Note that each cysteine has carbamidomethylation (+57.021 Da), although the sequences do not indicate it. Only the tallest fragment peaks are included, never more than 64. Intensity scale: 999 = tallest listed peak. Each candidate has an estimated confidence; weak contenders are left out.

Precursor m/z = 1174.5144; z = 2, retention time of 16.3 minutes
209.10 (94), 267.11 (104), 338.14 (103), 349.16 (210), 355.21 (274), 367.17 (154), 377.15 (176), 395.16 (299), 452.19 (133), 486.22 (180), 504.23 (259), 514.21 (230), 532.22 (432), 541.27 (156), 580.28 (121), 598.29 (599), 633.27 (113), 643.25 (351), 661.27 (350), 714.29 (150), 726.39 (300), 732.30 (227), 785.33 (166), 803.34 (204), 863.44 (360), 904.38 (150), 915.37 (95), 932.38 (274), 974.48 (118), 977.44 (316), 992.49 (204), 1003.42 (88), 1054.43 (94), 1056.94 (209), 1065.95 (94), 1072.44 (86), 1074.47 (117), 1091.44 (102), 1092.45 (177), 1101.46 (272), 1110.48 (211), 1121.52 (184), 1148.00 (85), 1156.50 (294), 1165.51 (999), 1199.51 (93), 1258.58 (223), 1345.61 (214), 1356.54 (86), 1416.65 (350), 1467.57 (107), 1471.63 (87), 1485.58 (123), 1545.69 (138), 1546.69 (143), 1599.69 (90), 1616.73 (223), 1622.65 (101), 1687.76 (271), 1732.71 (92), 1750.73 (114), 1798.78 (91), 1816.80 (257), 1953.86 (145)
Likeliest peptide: EAGHHEAAEASHEEHKGGEHAK 0.99
Mods: none | Molecular formula: C96H142N34O36 | Protein's organism: Flavobacterium johnsoniae | Residues whose order the peaks leave open: E1-A2, G3-H4, G18-E19
Fragment assignments:
209.10 94 int HA
267.11 104 int HE
338.14 103 int HEA
349.16 210 none
355.21 274 y3
367.17 154 a4
377.15 176 b4-18
395.16 299 b4
452.19 133 none
486.22 180 none
504.23 259 a5
514.21 230 b5-18
532.22 432 b5
541.27 156 y5
580.28 121 y6-18
598.29 599 y6
633.27 113 a6
643.25 351 b6-18
661.27 350 b6
714.29 150 b7-18
726.39 300 y7
732.30 227 b7
785.33 166 b8-18
803.34 204 b8
863.44 360 y8
904.38 150 b17(2+)
915.37 95 none
932.38 274 b9
974.48 118 y9-18
977.44 316 y18(2+)
992.49 204 y9
1003.42 88 b10
1054.43 94 none
1056.94 209 b20-18(2+)
1065.95 94 b20(2+)
1072.44 86 b11-18
1074.47 117 y20(2+)
1091.44 102 none
1092.45 177 b21-18(2+)
1101.46 272 b21(2+)
1110.48 211 none
1121.52 184 y10
1148.00 85 none
1156.50 294 none
1165.51 999 parent-18(2+)
1199.51 93 none
1258.58 223 y11
1345.61 214 y12
1356.54 86 b13
1416.65 350 y13
1467.57 107 b14-18
1471.63 87 none
1485.58 123 b14
1545.69 138 y14
1546.69 143 y14+i
1599.69 90 y15-17
1616.73 223 y15
1622.65 101 b15
1687.76 271 y16
1732.71 92 b16-18
1750.73 114 b16
1798.78 91 y17-18
1816.80 257 y17
1953.86 145 y18

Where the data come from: The sample is from Flavobacterium johnsoniae UW101. Conditions of this sample: strain: UW101; material: soluble fraction; extract: SDS-PAGE gel bands, trypsin digest. The protease used was trypsin. The instrument was Orbitrap Fusion Lumos.